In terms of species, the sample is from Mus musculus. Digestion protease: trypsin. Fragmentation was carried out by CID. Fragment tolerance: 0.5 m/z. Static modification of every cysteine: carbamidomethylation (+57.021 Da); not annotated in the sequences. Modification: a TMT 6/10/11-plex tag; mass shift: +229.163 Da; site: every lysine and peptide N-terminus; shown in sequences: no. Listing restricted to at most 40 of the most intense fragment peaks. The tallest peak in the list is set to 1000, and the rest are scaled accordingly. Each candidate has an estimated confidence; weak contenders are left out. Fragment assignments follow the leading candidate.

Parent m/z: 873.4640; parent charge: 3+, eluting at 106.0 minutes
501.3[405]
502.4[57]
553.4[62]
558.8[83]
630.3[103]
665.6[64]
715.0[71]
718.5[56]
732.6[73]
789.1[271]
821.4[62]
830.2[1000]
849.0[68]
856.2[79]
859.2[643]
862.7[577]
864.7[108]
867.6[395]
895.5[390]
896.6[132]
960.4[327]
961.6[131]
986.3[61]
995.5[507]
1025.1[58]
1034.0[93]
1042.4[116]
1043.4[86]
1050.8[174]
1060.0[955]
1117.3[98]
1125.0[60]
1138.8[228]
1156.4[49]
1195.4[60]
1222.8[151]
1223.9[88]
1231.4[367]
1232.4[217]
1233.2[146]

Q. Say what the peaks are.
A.
- y15++, 830.2
- y20++, 1060.0
- b14++, 862.7
- y19++, 995.5
- b3, 501.3
- p-H2O+++, 867.6
- y9, 895.5
- b8, 960.4
- b13++, 789.1
- b20++, 1138.8
- b22++, 1222.8
- y9 iso1, 896.6
- b8 iso1, 961.6
- y10, 1042.4
- b4, 630.3
- y21++, 1117.3
- b18++, 1034.0
- y10 iso1, 1043.4
- b9++, 558.8
- b12++, 732.6
- y5, 553.4
- b3 iso1, 502.4

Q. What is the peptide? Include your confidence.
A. GVDESGADRFTVLFPSGTPLPAR
Confidence: almost certain, 99%